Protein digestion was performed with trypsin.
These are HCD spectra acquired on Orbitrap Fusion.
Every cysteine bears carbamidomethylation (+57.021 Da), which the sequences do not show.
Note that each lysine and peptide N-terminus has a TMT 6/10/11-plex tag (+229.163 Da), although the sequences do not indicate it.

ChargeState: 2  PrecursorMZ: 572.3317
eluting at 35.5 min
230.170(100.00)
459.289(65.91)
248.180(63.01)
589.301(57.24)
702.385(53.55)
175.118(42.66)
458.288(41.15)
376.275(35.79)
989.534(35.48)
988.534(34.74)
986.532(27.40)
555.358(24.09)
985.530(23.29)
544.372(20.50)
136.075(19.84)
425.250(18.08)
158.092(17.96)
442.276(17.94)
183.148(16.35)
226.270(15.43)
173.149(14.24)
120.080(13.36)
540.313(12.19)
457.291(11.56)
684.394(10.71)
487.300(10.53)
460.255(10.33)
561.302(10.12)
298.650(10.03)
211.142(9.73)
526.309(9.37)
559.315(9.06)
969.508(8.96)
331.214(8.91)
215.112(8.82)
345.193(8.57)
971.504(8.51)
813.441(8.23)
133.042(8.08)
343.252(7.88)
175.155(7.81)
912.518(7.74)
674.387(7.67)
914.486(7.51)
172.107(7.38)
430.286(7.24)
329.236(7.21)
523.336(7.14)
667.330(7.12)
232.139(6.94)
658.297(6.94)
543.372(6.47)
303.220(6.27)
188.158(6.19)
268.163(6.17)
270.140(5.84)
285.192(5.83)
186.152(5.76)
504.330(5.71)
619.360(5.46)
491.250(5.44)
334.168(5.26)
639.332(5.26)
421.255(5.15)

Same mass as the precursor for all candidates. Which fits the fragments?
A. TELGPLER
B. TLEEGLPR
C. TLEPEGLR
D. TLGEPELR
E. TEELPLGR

Which one? E, TEELPLGR. b and y ions matched in the spectrum: 5 for A, 5 for B, 3 for C, 3 for D and 11 for E.

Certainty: 0.99
What each peak is:
ion	m/z
y1-NH3	158.092
y1	175.118
y2-NH3	215.112
tag ion	230.170
y2	232.139
int PLG	268.163
a1	303.220
b1	331.214
y4-NH3	425.250
y4	442.276
b2	460.255
y5	555.358
a3	561.302
b3	589.301
a4	674.387
y6	684.394
b4	702.385
y7	813.441
b6	912.518